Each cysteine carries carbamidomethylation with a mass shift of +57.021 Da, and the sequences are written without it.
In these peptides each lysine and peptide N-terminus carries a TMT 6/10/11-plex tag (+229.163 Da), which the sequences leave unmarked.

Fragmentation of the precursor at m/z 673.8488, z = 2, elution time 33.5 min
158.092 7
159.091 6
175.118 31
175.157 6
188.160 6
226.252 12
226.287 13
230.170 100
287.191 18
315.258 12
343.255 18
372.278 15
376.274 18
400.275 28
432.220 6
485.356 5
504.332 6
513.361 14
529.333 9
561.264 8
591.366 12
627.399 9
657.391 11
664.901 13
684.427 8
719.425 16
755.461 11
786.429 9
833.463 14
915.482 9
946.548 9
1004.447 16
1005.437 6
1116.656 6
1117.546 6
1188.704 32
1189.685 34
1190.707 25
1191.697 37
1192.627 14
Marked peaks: {"158.092": "y1-NH3", "159.091": "imm. W", "175.118": "y1", "230.170": "whole tag", "315.258": "a1", "343.255": "b1", "432.220": "y3", "529.333": "b2", "561.264": "y4", "657.391": "b3", "786.429": "b4", "915.482": "b5", "1004.447": "y7"}
Sequences that fit: {"LWQEEQER": "confident, 99%"}
Formula: C56[13C]4H92N15[15N]O19 | Calculated mass: 1345.6829 Da | Precursor error: +0.1 ppm | Bond coverage: 6 of 7 | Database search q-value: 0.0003 | Source protein: mRNA export factor GLE1 (GLE1, Q53GS7)

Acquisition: Sampled organism(s): Homo sapiens. Experimental condition: strain: SaOS-2; material: osteosarcoma cells; tmt mix: MST4 overexpression and empty vector control, three replicates each. Enzyme: trypsin. Instrument: Orbitrap Fusion, HCD.